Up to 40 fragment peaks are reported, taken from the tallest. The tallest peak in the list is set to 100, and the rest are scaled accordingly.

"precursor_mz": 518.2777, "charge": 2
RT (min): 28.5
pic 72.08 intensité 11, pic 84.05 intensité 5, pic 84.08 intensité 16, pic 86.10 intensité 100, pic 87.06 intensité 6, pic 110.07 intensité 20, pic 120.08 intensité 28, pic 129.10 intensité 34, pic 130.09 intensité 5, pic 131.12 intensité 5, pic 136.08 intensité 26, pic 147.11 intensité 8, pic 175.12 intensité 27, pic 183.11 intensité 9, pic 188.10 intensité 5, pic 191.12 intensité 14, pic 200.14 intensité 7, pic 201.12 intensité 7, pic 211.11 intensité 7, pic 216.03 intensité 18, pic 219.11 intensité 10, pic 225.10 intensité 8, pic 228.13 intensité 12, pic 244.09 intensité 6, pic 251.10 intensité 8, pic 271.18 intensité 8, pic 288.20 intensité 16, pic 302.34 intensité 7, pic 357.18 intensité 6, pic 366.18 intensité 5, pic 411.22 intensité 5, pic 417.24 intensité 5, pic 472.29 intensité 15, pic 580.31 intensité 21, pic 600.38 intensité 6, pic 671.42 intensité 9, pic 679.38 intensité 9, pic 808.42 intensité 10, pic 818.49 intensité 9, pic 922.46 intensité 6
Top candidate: LNEVYELR - 0.99
PTMs: none
Formula: C46H74N12O15
Theoretical neutral mass: 1034.5397 Da
Precursor mass error: +1.1 ppm
Backbone bonds with an ion: 7 of 7
Protein: Spindle pole protein/ putative / Chromosome segregation protein SMC (QR46_3059, A0A132NS63)
Taxon: Giardia duodenalis
Precursor neutral mass: 1034.541 Da
Residues the ladder does not order: none
Assigned peaks: 72.08 immonium V, 84.05 immonium E-H2O, 86.10 immonium L/I, 87.06 immonium N, 136.08 immonium Y, 175.12 y1, 200.14 a2, 211.11 b2-NH3, 228.13 b2, 244.09 int. NE, 271.18 y2-NH3, 288.20 y2, 357.18 b3, 417.24 y3, 580.31 y4, 679.38 y5, 808.42 y6, 922.46 y7

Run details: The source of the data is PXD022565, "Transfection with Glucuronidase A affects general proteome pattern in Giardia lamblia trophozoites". Biological source: Giardia duodenalis assemblage B. The sample: strain: WBC6; material: trophozoites; genotype: wild type (untransfected); medium: modified TYI-S-33. Proteolysis: trypsin. Instrument: Q Exactive HF; fragmentation: HCD.